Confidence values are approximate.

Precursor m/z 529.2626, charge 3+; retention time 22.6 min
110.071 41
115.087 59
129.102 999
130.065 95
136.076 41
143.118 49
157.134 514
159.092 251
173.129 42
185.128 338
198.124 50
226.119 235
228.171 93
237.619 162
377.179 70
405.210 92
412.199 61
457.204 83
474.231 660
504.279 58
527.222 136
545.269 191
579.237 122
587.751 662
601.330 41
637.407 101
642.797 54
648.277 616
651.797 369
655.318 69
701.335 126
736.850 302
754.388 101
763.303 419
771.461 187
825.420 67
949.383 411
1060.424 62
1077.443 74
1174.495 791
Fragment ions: a2 = 157.134, imm. W = 159.092, b2 = 185.128, int. PQ-CO = 198.124, int. PQ = 226.119, int. VK = 228.171, y4 2+ = 237.619, y3 = 377.179, int. PQW = 412.199, y4-NH3 = 457.204, y4 = 474.231, int. PQWD = 527.222, y5 = 545.269, y10-NH3 2+ = 579.237, y10 2+ = 587.751, b6 = 637.407, y11-H2O 2+ = 642.797, y6 = 648.277, y11 2+ = 651.797, y12 2+ = 701.335, y13 2+ = 736.850, y7 = 763.303, y8 = 949.383, y9-NH3 = 1060.424, y9 = 1077.443, y10 = 1174.495
Peptide: LAVKPQWDCAPSRD
Confidence in the match: 90%
PTMs: none
Error: -3.7 ppm
Explained intensity: 78%
Cleavages seen: 11 of 13
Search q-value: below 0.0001
Protein match: Sulfatase (Amuc_1033, B2UQX4)
Protein positions: 568-581
Stretches of unproven order: S12-D14

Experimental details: Derived from Akkermansia muciniphila ATCC BAA-835. Recorded for this sample: strain: MucT (ATCC BAA-835); material: cells; medium: basal medium; treatment: vehicle control; time: 21 h. Digestion enzyme: trypsin. Instrument: Orbitrap Exploris 480, HCD.